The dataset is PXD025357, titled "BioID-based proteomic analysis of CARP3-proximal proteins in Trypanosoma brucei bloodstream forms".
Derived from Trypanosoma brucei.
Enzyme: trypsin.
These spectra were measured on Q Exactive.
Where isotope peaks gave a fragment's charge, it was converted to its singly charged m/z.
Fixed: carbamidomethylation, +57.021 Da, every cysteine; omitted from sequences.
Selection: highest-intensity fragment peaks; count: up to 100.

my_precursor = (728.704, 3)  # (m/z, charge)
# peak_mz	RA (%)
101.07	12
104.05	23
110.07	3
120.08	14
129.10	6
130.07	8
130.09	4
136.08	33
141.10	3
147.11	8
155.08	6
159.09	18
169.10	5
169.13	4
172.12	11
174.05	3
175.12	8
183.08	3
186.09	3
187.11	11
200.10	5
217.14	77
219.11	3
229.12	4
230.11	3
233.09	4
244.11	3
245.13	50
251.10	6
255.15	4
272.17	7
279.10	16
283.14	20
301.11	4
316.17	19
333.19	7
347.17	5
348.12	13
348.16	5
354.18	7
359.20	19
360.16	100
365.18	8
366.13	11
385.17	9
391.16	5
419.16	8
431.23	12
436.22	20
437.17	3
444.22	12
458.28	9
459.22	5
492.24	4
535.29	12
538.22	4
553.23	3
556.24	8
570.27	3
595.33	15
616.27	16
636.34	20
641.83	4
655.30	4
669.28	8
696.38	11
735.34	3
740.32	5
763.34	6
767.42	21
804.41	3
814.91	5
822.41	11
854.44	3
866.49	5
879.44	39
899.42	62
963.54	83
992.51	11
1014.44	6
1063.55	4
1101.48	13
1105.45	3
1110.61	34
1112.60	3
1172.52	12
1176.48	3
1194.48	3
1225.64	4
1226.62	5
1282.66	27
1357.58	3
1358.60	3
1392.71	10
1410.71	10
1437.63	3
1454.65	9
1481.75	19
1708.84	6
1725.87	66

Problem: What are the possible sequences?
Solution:
- MIDVPFAQGDFPVATHVSPR (confidence 0.99)

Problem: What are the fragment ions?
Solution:
immonium Q 101.07
immonium M 104.05
immonium H 110.07
immonium F 120.08
VS-18 internal 169.10
y(1) 175.12
QG internal 186.09
VS internal 187.11
AQ internal 200.10
a(2) 217.14
FA internal 219.11
ID internal 229.12
b(2) 245.13
y(2)-17 255.15
y(2) 272.17
QGD internal 301.11
PFA internal 316.17
FAQ internal 347.17
y(3) 359.20
b(3) 360.16
a(4) 431.23
PFAQ internal 444.22
y(4) 458.28
b(4) 459.22
y(5) 595.33
PFAQGD internal 616.27
y(12)^2 641.83
y(6) 696.38
y(7) 767.42
y(15)^2 814.91
y(16)-18^2 854.44
y(8) 866.49
y(9) 963.54
y(10) 1110.61
y(11) 1225.64
y(12) 1282.66
y(13)-18 1392.71
y(13) 1410.71
y(14) 1481.75
y(16) 1725.87

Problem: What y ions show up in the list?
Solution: y1, y2, y3, y4, y5, y6, y7, y8, y9, y10, y11, y12, y13, y14, y15 and y16.

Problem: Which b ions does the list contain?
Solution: b2, b3 and b4.